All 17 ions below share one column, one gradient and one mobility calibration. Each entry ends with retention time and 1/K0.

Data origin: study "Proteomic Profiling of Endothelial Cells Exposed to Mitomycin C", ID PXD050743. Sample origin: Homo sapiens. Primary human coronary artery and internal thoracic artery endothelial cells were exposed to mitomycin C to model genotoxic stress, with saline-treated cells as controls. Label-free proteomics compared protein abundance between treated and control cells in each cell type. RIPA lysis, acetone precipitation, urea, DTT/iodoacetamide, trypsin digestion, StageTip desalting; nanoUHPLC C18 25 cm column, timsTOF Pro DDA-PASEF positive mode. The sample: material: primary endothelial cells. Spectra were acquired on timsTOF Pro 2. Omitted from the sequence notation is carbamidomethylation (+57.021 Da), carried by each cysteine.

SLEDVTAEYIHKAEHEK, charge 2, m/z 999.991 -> 1/K0 1.250, RT 30.6 min
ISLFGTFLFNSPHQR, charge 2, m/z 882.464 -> 1/K0 1.196, RT 55.8 min
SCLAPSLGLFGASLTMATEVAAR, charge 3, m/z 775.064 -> 1/K0 1.092, RT 62.3 min
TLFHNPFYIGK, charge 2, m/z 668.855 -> 1/K0 1.011, RT 39.9 min
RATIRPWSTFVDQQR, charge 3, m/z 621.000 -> 1/K0 0.897, RT 25.9 min
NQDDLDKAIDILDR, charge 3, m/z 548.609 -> 1/K0 0.809, RT 41.9 min
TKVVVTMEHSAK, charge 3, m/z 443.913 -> 1/K0 0.785, RT 8.8 min
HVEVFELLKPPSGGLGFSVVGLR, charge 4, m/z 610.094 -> 1/K0 0.970, RT 58.9 min
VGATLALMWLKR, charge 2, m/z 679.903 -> 1/K0 1.043, RT 48.3 min
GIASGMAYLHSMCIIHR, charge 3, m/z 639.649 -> 1/K0 0.898, RT 39.2 min
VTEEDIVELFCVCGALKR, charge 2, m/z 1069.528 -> 1/K0 1.303, RT 56.3 min
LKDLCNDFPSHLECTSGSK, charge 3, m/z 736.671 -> 1/K0 0.907, RT 23.4 min
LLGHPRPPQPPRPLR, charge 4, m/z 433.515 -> 1/K0 0.810, RT 15.9 min
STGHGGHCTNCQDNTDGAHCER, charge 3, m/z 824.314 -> 1/K0 0.918, RT 2.6 min
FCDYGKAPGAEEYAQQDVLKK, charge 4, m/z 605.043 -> 1/K0 0.932, RT 21.6 min
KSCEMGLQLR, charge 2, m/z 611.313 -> 1/K0 0.947, RT 16.2 min
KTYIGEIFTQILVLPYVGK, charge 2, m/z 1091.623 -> 1/K0 1.276, RT 62.5 min